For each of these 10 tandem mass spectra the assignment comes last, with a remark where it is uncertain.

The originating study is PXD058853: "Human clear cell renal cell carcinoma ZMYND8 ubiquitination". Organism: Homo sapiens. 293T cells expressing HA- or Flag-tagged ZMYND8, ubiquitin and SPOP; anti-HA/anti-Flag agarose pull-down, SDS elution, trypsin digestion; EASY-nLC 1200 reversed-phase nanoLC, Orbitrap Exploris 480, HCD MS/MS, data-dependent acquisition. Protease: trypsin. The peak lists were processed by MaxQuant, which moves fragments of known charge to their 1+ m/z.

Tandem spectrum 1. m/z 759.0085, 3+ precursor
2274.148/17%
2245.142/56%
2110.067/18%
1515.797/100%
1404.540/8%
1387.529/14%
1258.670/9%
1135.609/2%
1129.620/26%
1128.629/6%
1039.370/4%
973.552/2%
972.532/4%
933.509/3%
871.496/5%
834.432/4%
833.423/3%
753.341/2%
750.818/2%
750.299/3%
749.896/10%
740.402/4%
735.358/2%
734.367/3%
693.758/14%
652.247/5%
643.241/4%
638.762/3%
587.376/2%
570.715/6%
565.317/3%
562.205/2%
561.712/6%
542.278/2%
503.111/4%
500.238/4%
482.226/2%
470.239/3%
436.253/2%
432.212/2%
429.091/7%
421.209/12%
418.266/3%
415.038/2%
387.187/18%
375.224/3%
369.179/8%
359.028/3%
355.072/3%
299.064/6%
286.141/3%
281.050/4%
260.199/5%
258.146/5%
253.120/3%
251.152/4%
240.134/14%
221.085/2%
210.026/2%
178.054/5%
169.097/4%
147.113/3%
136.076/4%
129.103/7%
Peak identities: 693.758 [b11-H2O++], 1404.540 [b11+], 129.103 [y1-H2O+], 561.712 [b9-H2O++], 570.715 [b9++], 652.247 [b10++], 871.496 [y8+], 258.146 [y5-H2O++], 260.199 [y2+], 136.076 [imm(Y)], 740.402 [y7-H2O+], 1039.370 [b8+], 251.152 [b2+], 972.532 [y9+], 643.241 [b10-H2O++], 418.266 [y4+], 750.299 [b12-H2O++], 147.113 [y1+], 753.341 [p-NH3+++], 1135.609 [y10+], 436.253 [y8++]
Putative peptide: LHC(cam)SHC(cam)DETYTLPQN(deam)GTIK
Est. probability: 85%
Share of listed intensity explained: 20% | Cleavages seen: 8 of 18 | Protein match: DNA topoisomerase 3-beta-1 (TOP3B, O95985) | Precursor neutral mass: 2274.004 Da

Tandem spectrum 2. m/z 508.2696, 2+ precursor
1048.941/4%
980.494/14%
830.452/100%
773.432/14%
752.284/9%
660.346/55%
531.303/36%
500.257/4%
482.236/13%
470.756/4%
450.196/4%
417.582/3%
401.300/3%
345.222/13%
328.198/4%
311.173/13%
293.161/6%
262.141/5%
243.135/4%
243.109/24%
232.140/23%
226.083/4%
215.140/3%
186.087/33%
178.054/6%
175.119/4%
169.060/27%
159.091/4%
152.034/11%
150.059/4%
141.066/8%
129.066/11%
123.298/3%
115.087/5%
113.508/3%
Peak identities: 830.452 [y7+], 660.346 [y5+], 531.303 [y4+], 186.087 [b2+], 169.060 [b2-NH3+], 243.109 [b3+], 232.140 [y2+], 773.432 [y6+], 345.222 [y3+], 226.083 [b3-NH3+], 175.119 [y1+], 159.091 [imm(W)], 243.135 [internal LE], 470.756 [y8-H2O++], 328.198 [y3-NH3+], 215.140 [internal LE-CO]
Putative peptide: GQGLEWIGR
Est. probability: 99%
Share of listed intensity explained: 73% | Cleavages seen: 7 of 8 | Precursor neutral mass: 1014.525 Da

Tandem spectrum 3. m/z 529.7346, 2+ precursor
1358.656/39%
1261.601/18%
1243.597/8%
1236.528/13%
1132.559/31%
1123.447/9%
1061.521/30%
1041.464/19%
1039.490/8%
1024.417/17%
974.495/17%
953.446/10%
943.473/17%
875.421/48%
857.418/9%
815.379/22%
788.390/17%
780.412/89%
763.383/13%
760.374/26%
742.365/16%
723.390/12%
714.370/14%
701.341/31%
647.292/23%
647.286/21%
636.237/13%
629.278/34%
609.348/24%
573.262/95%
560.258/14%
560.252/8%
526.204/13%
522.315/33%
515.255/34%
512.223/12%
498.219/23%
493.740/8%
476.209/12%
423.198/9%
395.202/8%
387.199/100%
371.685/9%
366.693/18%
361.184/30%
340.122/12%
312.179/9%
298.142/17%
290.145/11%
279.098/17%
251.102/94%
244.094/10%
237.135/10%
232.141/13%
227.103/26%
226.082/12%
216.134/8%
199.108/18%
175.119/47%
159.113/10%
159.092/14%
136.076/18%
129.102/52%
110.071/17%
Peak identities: 387.199 [y3+], 175.119 [y1+], 515.255 [y4+], 701.341 [y5+], 815.379 [y6+], 159.092 [imm(W)], 526.204 [b4-H2O+], 340.122 [b3-H2O+], 226.082 [b2-H2O+], 290.145 [y2+], 244.094 [b2+]
Putative peptide: ENNWQPDR
Est. probability: 99%
Share of listed intensity explained: 20% | Cleavages seen: 6 of 7 | Protein match: Fragile X messenger ribonucleoprotein 1 (FMR1, Q06787) | Precursor neutral mass: 1057.455 Da

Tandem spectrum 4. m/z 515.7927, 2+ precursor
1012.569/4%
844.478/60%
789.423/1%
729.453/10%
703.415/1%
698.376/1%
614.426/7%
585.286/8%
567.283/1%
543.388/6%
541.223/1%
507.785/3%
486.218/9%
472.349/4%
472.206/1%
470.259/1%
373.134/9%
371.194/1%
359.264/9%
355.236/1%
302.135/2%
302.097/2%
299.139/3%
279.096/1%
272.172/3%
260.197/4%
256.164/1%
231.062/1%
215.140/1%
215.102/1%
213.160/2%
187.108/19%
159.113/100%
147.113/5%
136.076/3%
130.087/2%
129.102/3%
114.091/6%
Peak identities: 159.113 [a2+], 844.478 [y8+], 187.108 [b2+], 729.453 [y7+], 359.264 [y3+], 373.134 [internal DDAA], 614.426 [y6+], 543.388 [y5+], 147.113 [y1+], 260.197 [y2+], 472.349 [y4+], 129.102 [y1-H2O+], 302.097 [internal DDA], 302.135 [b3+], 130.087 [y1-NH3+], 213.160 [internal IV], 231.062 [internal DD], 355.236 [internal AAIV], 371.194 [internal DAAI], 541.223 [b6-H2O+], 215.102 [internal VD], 256.164 [internal AAI]
Putative peptide: SVDDAAIVIK
Est. probability: 99%
Share of listed intensity explained: 84% | Cleavages seen: 8 of 9 | Protein match: Interleukin enhancer-binding factor 3 (ILF3, Q12906) | Precursor neutral mass: 1029.571 Da

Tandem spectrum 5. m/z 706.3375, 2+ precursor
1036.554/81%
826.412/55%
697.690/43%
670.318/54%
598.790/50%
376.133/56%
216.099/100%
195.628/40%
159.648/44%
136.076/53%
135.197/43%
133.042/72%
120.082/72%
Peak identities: 216.099 [b2+], 1036.554 [y10+], 133.042 [imm(C(cam))], 120.082 [imm(F)], 376.133 [b3+], 826.412 [y8+], 670.318 [y6+], 598.790 [y11++]
Putative peptide: SQC(cam)PIGVFGN(deam)GFK
Est. probability: 80%
Precursor neutral mass: 1410.660 Da

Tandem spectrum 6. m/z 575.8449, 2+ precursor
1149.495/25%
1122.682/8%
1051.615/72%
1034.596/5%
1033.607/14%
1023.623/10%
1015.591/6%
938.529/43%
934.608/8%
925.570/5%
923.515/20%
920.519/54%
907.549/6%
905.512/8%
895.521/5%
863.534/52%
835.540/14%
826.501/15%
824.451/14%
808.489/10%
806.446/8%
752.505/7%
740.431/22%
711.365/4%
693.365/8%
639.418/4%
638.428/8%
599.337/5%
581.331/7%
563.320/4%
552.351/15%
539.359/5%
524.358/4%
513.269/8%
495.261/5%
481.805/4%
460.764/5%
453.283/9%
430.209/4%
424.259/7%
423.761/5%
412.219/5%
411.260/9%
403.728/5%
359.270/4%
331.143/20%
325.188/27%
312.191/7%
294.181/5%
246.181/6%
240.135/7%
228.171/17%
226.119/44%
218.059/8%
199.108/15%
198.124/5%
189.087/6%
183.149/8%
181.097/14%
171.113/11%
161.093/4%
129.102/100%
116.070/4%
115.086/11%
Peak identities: 226.119 [y2-H2O+], 740.431 [y7+], 411.260 [b4+], 907.549 [b9+], 539.359 [b5+], 412.219 [y4+], 116.070 [y1+]
Putative peptide: SPILKISAPQP
Est. probability: 45%
Precursor neutral mass: 1149.675 Da

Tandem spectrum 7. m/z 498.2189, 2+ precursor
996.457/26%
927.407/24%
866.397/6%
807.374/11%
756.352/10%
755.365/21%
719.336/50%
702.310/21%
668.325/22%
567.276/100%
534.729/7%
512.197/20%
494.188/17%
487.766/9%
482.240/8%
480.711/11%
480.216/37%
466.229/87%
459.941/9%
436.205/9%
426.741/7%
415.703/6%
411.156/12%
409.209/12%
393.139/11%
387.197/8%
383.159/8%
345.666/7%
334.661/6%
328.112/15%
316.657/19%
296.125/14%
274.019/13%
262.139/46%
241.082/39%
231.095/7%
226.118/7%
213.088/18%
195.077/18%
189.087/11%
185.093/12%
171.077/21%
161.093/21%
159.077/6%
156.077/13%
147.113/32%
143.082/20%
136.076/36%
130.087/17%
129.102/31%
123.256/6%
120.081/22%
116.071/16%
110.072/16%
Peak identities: 567.276 [y5+], 466.229 [y4+], 262.139 [y2+], 241.082 [b2+], 147.113 [y1+], 129.102 [y1-H2O+], 120.081 [imm(F)], 668.325 [y6+], 171.077 [internal ST-H2O], 161.093 [internal ST-CO], 512.197 [b5-H2O+], 213.088 [a2+], 130.087 [y1-NH3+], 328.112 [b3+], 409.209 [y3+], 189.087 [internal ST], 866.397 [y8-H2O+], 159.077 [internal TG]
Putative peptide: E(-h2o)ESTTGFDK
Est. probability: 35%
Other possibilities: EE(-h2o)STTGFDK, 35%; EES(-h2o)TTGFDK, 15%
Protein match: Thyroid hormone receptor-associated protein 3 (THRAP3, Q9Y2W1) | Precursor neutral mass: 994.423 Da

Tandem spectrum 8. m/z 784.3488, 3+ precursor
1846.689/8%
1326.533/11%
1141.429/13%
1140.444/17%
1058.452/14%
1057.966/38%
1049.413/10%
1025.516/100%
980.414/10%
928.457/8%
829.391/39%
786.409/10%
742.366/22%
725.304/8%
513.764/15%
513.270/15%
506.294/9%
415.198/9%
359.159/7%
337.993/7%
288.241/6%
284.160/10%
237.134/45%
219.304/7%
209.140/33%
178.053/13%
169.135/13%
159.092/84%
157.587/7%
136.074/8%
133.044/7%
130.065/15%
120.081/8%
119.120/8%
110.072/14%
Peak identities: 1025.516 [y9+], 159.092 [imm(W)], 237.134 [b2+], 829.391 [y7+], 1057.966 [y18++], 209.140 [a2+], 742.366 [y6+], 1140.444 [b10+], 513.270 [y9++], 110.072 [imm(H)], 1326.533 [b11+], 980.414 [b9+], 284.160 [internal PVS], 415.198 [y7++], 120.081 [imm(F)], 928.457 [y8+], 133.044 [imm(C(cam))]
Putative peptide: HVPDVADMDC(cam)WPVSPEFGHR
Est. probability: 90%
Share of listed intensity explained: 73% | Cleavages seen: 7 of 19 | Protein match: tRNA (34-2'-O)-methyltransferase regulator WDR6 (WDR6, Q9NNW5) | Precursor neutral mass: 2350.025 Da

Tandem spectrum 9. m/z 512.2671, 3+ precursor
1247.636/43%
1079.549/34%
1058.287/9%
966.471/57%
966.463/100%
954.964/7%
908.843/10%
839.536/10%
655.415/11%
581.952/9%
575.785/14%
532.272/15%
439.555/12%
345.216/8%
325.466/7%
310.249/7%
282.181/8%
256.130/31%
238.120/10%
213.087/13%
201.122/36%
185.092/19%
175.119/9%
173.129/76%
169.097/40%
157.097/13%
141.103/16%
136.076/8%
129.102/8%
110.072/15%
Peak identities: 966.463 [y8+], 173.129 [a2+], 1247.636 [y11+], 169.097 [internal PA], 201.122 [b2+], 1079.549 [y9+], 256.130 [internal SPA], 185.092 [internal SP], 141.103 [internal PA-CO], 110.072 [imm(H)], 532.272 [y4+], 157.097 [internal SP-CO], 238.120 [internal SPA-H2O], 175.119 [y1+], 282.181 [internal PAL]
Putative peptide: SLSPALPAEHLEDR
Est. probability: 99%
Share of listed intensity explained: 71% | Cleavages seen: 6 of 13 | Protein match: Putative RNA-binding protein 15B (RBM15B, Q8NDT2) | Precursor neutral mass: 1533.779 Da

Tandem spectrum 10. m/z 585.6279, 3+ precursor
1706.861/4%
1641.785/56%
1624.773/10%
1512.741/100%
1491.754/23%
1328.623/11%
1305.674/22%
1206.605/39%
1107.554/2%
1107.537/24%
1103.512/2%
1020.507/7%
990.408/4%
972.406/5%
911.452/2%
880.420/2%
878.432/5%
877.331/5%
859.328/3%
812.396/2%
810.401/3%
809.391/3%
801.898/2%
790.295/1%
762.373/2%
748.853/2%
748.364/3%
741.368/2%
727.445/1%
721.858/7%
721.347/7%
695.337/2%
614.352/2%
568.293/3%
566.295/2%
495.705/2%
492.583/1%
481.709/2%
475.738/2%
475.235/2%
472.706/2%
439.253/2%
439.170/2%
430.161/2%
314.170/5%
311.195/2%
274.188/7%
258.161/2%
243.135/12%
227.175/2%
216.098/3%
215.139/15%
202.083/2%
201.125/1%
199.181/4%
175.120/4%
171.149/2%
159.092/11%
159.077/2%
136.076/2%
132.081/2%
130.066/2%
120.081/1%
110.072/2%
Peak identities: nothing assigned
Putative peptide: none found
Precursor neutral mass: 1753.862 Da